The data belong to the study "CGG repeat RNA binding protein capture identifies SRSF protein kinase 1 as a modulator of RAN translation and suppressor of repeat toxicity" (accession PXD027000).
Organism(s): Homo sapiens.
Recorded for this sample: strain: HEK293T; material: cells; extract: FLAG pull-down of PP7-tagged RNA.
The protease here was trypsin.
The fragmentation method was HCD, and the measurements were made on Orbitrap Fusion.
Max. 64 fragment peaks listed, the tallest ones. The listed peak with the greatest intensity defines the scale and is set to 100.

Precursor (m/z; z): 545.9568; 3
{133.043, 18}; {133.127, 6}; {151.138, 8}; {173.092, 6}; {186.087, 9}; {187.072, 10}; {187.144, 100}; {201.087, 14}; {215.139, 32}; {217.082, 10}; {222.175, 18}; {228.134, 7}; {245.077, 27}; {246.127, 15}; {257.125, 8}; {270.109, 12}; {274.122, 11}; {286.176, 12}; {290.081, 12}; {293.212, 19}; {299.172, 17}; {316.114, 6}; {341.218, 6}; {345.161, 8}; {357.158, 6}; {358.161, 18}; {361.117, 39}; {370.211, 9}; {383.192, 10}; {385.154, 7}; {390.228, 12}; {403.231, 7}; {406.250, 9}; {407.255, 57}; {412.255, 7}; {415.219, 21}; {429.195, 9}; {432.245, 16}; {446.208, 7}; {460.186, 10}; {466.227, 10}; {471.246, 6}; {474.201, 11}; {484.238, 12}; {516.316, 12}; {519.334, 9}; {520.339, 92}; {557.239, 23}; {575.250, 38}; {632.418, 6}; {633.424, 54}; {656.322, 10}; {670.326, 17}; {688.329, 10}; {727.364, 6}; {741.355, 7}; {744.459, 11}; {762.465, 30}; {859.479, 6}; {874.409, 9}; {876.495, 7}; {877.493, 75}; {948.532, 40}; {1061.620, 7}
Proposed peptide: TIAEC(+57.02)LADELINAAK(+4.03) [99%]
Mods: carbamidomethylation on C5 and a SILAC label on K15
Elemental formula: C69H114[2H]4N18O25S
Calculated mass: 1634.8487 Da
Matched intensity: 86%
Bonds covered: 13 of 14
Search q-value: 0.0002
Source protein: Small ribosomal subunit protein uS7 (RPS5, P46782)
Species: Homo sapiens
Observed mass: 1634.849 Da
Order not fixed by the main ion series: T1-I2
Interpreted peaks: y1 (151.138), y2 (222.175), y3 (293.212), y4 (407.255), y5 (520.339), y6 (633.424), y7 (762.465), y8 (877.493), y9 (948.532), y10 (1061.620), b2 (215.139), b3 (286.176), b4 (415.219), b5 (575.250), b6 (688.329), y1-H2O (133.127), y4-NH3 (390.228), y7-H2O (744.459), y8-H2O (859.479), b5-H2O (557.239), b6-H2O (670.326), b7-H2O (741.355), a2 (187.144), AE-CO internal (173.092), NA internal (186.087), AD internal (187.072), AE internal (201.087), DE-CO internal (217.082), IN internal (228.134), DE internal (245.077), C(+57.02)L-CO internal (246.127), NAA internal (257.125), C(+57.02)L internal (274.122), EC(+57.02) internal (290.081), INA internal (299.172), ADE internal (316.114), LIN internal (341.218), C(+57.02)LA internal (345.161), DEL internal (358.161), AEC(+57.02) internal (361.117), INAA internal (370.211), LINA internal (412.255), LADE internal (429.195), C(+57.02)LAD internal (460.186), DELI internal (471.246), IAEC(+57.02) internal (474.201), imm(C(cam)) (133.043)